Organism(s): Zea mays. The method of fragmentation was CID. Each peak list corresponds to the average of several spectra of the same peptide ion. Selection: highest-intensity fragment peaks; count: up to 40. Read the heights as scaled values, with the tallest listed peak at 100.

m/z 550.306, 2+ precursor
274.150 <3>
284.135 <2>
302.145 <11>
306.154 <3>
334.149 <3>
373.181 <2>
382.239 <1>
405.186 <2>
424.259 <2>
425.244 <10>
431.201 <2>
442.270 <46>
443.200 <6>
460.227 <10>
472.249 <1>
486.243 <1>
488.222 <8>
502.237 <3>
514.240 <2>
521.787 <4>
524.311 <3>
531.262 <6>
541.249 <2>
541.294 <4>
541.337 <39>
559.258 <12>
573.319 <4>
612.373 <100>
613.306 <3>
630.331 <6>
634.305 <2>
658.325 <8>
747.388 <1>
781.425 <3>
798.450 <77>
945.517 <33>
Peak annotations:
y6	612.373
y7	798.450
y4	442.270
y5	541.337
y8	945.517
b5	559.258
b3	302.145
a4	460.227
y4-NH3	425.244
b4	488.222
b6	658.325
a6	630.331
a5	531.262
y9^2	521.787
parent-H2O^2	541.294
a3	274.150
internal PFWA	502.237
internal FW	334.149
internal FW-CO	306.154
y7-NH3	781.425
y5-NH3	524.311
b3-H2O	284.135
internal FWA	405.186
y4-H2O	424.259
internal PFW	431.201
b5-H2O	541.249
Sequence: GPFWAVPLGR [very strong, 99%]
Modifications: none | Intensity explained: 95% | Bonds covered: 6 of 9 | Residues the ladder does not order: P7-R10